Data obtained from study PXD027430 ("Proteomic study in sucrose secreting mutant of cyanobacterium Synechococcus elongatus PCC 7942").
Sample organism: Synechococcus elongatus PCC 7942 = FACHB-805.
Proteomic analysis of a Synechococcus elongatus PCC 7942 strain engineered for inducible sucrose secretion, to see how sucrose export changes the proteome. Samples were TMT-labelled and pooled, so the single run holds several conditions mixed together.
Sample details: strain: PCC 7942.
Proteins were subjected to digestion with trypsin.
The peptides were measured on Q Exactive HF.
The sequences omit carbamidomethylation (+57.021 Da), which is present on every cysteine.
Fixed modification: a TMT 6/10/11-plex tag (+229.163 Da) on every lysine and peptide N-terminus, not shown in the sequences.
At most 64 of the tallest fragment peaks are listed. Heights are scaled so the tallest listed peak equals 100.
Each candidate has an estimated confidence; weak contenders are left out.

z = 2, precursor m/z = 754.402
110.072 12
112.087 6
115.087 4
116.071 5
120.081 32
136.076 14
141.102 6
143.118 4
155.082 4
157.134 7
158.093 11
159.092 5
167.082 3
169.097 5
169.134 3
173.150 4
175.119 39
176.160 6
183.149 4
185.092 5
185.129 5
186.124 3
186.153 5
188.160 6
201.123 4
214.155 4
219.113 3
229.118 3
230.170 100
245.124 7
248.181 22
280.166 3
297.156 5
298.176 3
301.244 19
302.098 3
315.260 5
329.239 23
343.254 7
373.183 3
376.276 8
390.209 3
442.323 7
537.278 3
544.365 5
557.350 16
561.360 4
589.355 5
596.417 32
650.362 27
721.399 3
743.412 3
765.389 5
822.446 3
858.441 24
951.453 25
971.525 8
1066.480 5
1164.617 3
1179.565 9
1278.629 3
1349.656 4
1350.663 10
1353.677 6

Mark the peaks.
230.17 [intact tag], 175.12 [y1], 120.08 [F immonium], 650.36 [y6], 951.45 [y9], 858.44 [b6], 329.24 [b1], 301.24 [a1], 557.35 [b3], 158.09 [y1-NH3], 1179.57 [y11], 971.53 [b7], 442.32 [b2], 245.12 [y2-NH3], 112.09 [R-NH3 immonium], 1066.48 [y10], 765.39 [y7], 201.12 [ID-CO internal], 390.21 [y4], 229.12 [ID internal], 302.10 [DGE internal], 373.18 [y4-NH3], 743.41 [b5], 537.28 [y5]

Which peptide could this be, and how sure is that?
VIDGEDLFGASR
Estimated confidence: 99%
Also possible: -

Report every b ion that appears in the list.
b1, b2, b3, b5, b6 and b7.

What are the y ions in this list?
y1, y4, y5, y6, y7, y9, y10 and y11.

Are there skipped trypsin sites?
None present.

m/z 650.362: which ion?
The peak at m/z 650.362 is y6: the last 6 residues (LFGASR), charge 1+.